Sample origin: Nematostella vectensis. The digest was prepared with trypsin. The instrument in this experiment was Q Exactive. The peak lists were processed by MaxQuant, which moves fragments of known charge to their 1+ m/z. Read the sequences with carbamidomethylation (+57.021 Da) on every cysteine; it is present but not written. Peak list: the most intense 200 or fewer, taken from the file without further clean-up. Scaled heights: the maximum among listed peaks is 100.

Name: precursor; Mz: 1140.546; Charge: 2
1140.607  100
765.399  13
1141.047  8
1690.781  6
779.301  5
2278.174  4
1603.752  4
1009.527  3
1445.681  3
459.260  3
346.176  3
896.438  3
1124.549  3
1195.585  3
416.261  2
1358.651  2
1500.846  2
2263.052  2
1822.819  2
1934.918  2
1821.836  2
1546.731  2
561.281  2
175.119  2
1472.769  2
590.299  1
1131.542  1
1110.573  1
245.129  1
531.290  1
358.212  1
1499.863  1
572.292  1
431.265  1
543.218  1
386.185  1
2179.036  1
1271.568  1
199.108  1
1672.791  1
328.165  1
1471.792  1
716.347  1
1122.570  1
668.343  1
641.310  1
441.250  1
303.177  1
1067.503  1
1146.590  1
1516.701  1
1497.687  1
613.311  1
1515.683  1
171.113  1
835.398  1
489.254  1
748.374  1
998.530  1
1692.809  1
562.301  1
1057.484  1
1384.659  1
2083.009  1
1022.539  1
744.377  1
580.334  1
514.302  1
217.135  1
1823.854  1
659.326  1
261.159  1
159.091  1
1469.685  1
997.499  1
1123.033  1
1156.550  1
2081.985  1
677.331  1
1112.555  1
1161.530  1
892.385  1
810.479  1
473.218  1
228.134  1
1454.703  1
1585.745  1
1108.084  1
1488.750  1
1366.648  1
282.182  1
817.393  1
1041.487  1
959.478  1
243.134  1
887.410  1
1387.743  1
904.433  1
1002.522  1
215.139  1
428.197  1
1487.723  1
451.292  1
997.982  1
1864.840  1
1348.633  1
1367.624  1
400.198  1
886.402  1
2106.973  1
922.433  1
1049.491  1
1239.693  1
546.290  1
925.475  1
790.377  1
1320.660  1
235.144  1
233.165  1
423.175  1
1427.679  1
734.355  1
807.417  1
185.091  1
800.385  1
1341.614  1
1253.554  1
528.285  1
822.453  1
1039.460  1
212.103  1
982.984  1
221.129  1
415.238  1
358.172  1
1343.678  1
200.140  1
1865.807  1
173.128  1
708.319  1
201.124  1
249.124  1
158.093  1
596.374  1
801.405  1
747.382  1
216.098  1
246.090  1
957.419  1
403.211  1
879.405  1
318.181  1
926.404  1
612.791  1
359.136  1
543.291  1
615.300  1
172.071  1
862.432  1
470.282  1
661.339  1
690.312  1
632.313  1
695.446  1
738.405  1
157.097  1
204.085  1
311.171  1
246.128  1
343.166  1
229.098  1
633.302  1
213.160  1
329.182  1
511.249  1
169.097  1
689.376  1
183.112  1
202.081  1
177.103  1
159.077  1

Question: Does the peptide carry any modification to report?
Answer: None to report.

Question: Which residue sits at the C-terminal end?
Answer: Residue: arginine (R).

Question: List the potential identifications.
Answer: TPFLMSGTSYADLMPHDLQR
Probability correct: 0.99
Alternatives: none close

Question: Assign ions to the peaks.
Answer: y(1)-NH3 158.09 | int. GT 159.08 | a(2) 171.11 | y(1) 175.12 | b(2) 199.11 | int. PF-CO 217.14 | int. MP 229.10 | int. FL-CO 233.17 | int. PF 245.13 | int. FL 261.16 | y(2) 303.18 | a(3) 318.18 | b(3)-H2O 328.17 | b(3) 346.18 | int. PFL 358.21 | y(3) 416.26 | a(4) 431.27 | b(4)-H2O 441.25 | b(4) 459.26 | int. PFLM 489.25 | y(4) 531.29 | b(5)-H2O 572.29 | b(5) 590.30 | int. PFLMSG 633.30 | b(6)-H2O 659.33 | y(5) 668.34 | b(6) 677.33 | b(7)-H2O 716.35 | b(7) 734.36 | y(6)-H2O 747.38 | y(6)-NH3 748.37 | y(6) 765.40 | b(8)-H2O 817.39 | b(8) 835.40 | y(7)-NH3 879.41 | y(7) 896.44 | b(9) 922.43 | y(8) 1009.53 | y(18)^2 1041.49 | y(9) 1124.55 | precursor-H2O^2 1131.54 | y(10) 1195.59 | b(12)-H2O 1253.55 | b(12) 1271.57 | y(11)-NH3 1341.61 | y(11) 1358.65 | b(13)-H2O 1366.65 | y(12)-H2O 1427.68 | y(12) 1445.68 | b(14)-H2O 1497.69 | b(14) 1515.68 | y(13) 1546.73 | y(14)-H2O 1585.75 | y(14) 1603.75 | y(15) 1690.78 | y(16) 1821.84 | b(17) 1864.84 | y(17) 1934.92 | y(18) 2081.99 | y(19) 2179.04

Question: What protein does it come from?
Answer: Trifunctional enzyme subunit beta, mitochondrial (NEMVEDRAFT_v1g120584, A7SJI9), residues 24 to 43; it is shared, with other genes numbering 1.